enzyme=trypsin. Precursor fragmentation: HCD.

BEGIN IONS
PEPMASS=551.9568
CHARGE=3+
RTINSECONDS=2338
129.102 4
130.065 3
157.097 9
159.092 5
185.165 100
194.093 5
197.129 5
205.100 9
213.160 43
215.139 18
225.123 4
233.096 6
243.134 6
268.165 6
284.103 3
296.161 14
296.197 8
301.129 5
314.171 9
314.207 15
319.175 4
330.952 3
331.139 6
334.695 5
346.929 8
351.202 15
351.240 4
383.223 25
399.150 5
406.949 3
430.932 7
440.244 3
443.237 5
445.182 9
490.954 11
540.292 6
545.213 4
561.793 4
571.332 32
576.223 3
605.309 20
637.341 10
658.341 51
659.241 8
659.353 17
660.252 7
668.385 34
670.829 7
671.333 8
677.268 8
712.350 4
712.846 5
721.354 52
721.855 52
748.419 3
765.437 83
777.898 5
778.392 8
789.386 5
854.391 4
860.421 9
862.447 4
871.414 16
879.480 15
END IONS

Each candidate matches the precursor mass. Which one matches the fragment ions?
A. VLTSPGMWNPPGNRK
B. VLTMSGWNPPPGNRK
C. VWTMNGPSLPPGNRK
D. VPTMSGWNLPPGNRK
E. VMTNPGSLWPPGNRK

VLTMSGWNPPPGNRK, option B. For the b and y ions, the match counts are 8 for A, 14 for B, 4 for C, 5 for D and 4 for E.

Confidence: high, 99%
Fragment assignments: 571.33 = y5, 668.39 = y6, 334.70 = y6^2, 765.44 = y7, 383.22 = y7^2, 879.48 = y8, 440.24 = y8^2, 561.79 = y10^2, 605.31 = y11^2, 670.83 = y12^2, 721.35 = y13^2, 777.90 = y14^2, 213.16 = b2, 314.21 = b3, 129.10 = y1-H2O, 862.45 = y8-NH3, 712.35 = y13-H2O^2, 712.85 = y13-NH3^2, 296.20 = b3-H2O, 871.41 = b8-H2O, 185.17 = a2, 197.13 = internal LT-H2O, 205.10 = internal TM-CO, 215.14 = internal LT, 233.10 = internal TM, 301.13 = internal WN, 331.14 = internal SGW, 445.18 = internal SGWN, 159.09 = imm. W, 671.33 = y12^2 13C, 721.86 = y13^2 13C, 778.39 = y14^2 13C